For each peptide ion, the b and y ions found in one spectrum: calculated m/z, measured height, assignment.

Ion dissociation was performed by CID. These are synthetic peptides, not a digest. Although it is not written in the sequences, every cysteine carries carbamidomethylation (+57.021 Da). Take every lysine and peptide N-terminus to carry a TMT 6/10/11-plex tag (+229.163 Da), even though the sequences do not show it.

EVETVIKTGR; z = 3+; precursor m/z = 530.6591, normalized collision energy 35
175.119, 139 y1 | 232.140, 28 y2 | 333.188, 111 y3 | 345.727, 83 y4++ | 359.213, 250 b1 | 402.269, 166 y5++ | 451.803, 83 y6++ | 458.281, 222 b2
502.327, 916 y7++ | 566.848, 166 y8++ | 587.324, 527 b3 | 616.382, 611 y9++ | 629.395, 999 b7++ | 679.918, 278 b8++ | 688.371, 361 b4 | 690.446, 111 y4
708.429, 860 b9++ | 787.440, 361 b5 | 803.530, 83 y5 | 900.524, 83 b6 | 902.598, 55 y6

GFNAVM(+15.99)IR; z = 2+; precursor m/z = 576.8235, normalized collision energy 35
175.119, 320 y1 | 287.192, 170 b1 | 288.203, 130 y2 | 360.197, 250 y6++ | 433.731, 390 y7++ | 434.260, 230 b2 | 435.238, 60 y3 | 534.307, 130 y4
548.303, 240 b3 | 605.344, 120 y5 | 619.340, 420 b4 | 718.409, 999 b5 | 719.387, 529 y6 | 865.444, 629 b6 | 866.455, 360 y7 | 978.528, 529 b7

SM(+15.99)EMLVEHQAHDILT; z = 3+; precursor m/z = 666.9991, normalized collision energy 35
233.150, 26 y2 | 532.262, 26 y9++ | 593.280, 51 b3 | 601.791, 51 b8++ | 701.339, 128 b10++ | 724.321, 51 b4 | 769.868, 128 b11++ | 827.382, 666 b12++
837.405, 51 b5 | 883.924, 999 b13++ | 936.473, 26 b6 | 940.466, 231 b14++ | 1065.516, 51 b7

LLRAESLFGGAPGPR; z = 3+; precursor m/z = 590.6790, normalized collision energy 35
175.119, 20 y1 | 272.172, 20 y2 | 306.723, 80 b3++ | 329.193, 30 y3 | 342.242, 20 b4++ | 343.254, 70 b1 | 406.763, 400 b5++ | 426.246, 290 y4
436.243, 90 y9++ | 450.279, 140 b6++ | 456.338, 30 b2 | 479.759, 20 y10++ | 497.283, 30 y5 | 506.821, 200 b7++ | 544.280, 20 y11++ | 554.305, 819 y6
579.799, 220 y12++ | 608.866, 100 b9++ | 611.326, 400 y7 | 612.439, 140 b3 | 637.377, 370 b10++ | 657.849, 60 y13++ | 672.896, 999 b11++ | 714.391, 110 y14++
721.422, 30 b12++ | 749.933, 310 b13++ | 758.394, 370 y8 | 798.459, 120 b14++ | 871.478, 90 y9 | 899.551, 20 b6 | 958.510, 200 y10 | 1012.635, 60 b7
1158.590, 30 y12 | 1159.704, 30 b8 | 1273.747, 10 b10 | 1344.784, 10 b11

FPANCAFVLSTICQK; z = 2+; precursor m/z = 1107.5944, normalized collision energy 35
376.276, 190 y1 | 377.239, 350 b1 | 474.291, 40 b2 | 504.334, 110 y2 | 545.328, 70 b3 | 659.371, 130 b4 | 662.878, 40 y9++ | 664.365, 569 y3
777.449, 260 y4 | 778.412, 80 y11++ | 819.402, 180 b5 | 835.434, 20 y12++ | 870.952, 20 y13++ | 878.497, 370 y5 | 890.439, 270 b6 | 919.479, 280 y14++
965.529, 999 y6 | 1037.508, 480 b7 | 1078.613, 979 y7 | 1136.576, 480 b8 | 1177.681, 519 y8 | 1249.660, 430 b9 | 1324.750, 420 y9 | 1336.692, 130 b10
1395.787, 260 y10 | 1437.740, 50 b11 | 1550.824, 50 b12 | 1555.817, 170 y11 | 1669.860, 100 y12 | 1710.854, 50 b13 | 1740.897, 40 y13 | 1837.950, 799 y14
1838.913, 639 b14